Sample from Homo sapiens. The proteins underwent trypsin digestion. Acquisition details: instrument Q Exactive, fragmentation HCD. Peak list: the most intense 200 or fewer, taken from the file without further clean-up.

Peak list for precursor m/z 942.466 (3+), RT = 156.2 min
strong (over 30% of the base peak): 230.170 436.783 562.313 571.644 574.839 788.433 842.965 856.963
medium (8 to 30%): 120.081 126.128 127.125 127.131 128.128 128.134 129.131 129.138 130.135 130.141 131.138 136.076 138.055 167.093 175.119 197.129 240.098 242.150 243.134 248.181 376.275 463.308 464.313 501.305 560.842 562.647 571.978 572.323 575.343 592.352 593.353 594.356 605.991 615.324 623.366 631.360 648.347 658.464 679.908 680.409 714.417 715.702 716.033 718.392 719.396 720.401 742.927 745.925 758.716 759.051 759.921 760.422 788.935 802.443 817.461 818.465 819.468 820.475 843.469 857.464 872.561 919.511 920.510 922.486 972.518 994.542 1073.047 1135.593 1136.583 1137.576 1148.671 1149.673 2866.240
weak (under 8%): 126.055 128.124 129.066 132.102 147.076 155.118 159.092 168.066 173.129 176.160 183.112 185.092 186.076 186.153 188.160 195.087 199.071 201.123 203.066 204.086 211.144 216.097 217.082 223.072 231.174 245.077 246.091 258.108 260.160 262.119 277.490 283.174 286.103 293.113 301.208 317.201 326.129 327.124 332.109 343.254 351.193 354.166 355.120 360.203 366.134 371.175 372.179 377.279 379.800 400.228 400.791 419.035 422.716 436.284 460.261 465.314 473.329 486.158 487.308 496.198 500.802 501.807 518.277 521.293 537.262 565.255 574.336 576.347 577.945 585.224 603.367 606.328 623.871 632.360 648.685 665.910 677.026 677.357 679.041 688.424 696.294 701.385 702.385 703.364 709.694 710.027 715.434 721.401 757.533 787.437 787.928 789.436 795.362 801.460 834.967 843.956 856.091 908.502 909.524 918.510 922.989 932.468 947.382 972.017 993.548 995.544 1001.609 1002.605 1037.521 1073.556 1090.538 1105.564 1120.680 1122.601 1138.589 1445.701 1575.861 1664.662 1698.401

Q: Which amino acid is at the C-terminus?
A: Leucine or isoleucine, L/I.

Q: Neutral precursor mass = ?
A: The calculation (m/z − 1.00728) × 3 returns 2824.376 Da.

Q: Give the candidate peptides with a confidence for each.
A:
1. (+229.16)-AK(+229.16)VDEFPLC(+57.02)GHMVSDEYEQL [0.99]

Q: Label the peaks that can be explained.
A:
Imm-F 120.081
reporter ion 126.128
reporter ion 127.125
reporter ion 127.131
reporter ion 128.124
reporter ion 128.128
reporter ion 128.134
reporter ion 129.131
reporter ion 129.138
reporter ion 130.135
reporter ion 130.141
reporter ion 131.138
y1 132.102
Imm-Y 136.076
tag ion 230.170
tag ion iso1 231.174
y2-H2O 242.150
y2-NH3 243.134
y2 260.160
b1 301.208
GHM internal 326.129
SDE internal 332.109
C(+57.02)GH internal 355.120
PLC(+57.02) internal 371.175
y3-NH3 372.179
b4^2 436.783
C(+57.02)GHM internal 486.158
b5^2 501.305
b5^2 iso1 501.807
PLC(+57.02)GH internal 565.255
b6^2 574.839
b6^2 iso1 575.343
b7^2 623.366
b7^2 iso1 623.871
b2 658.464
b8^2 679.908
b8^2 iso1 680.409
PLC(+57.02)GHM internal 696.294
b3 757.533
b9^2 759.921
b9^2 iso1 760.422
b10^2 788.433
b10^2 iso1 788.935
b10^2 iso2 789.436
b11^2 856.963
b11^2 iso1 857.464
b4 872.561
b12^2 922.486
b12^2 iso1 922.989
b13^2 972.017
b13^2 iso1 972.518
b5 1001.609
b5 iso1 1002.605
b15^2 1073.047
b15^2 iso1 1073.556
a6 1120.680
b6 1148.671
b6 iso1 1149.673
b10 1575.861

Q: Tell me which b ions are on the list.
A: b1, b2, b3, b4, b5, b6, b7, b8, b9, b10, b11, b12, b13 and b15.

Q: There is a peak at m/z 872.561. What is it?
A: It is b4 at m/z 872.561: the first 4 residues (AKVD), charge 1+.

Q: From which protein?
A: Large ribosomal subunit protein uL16 (RPL10, P27635), residues 41 to 60.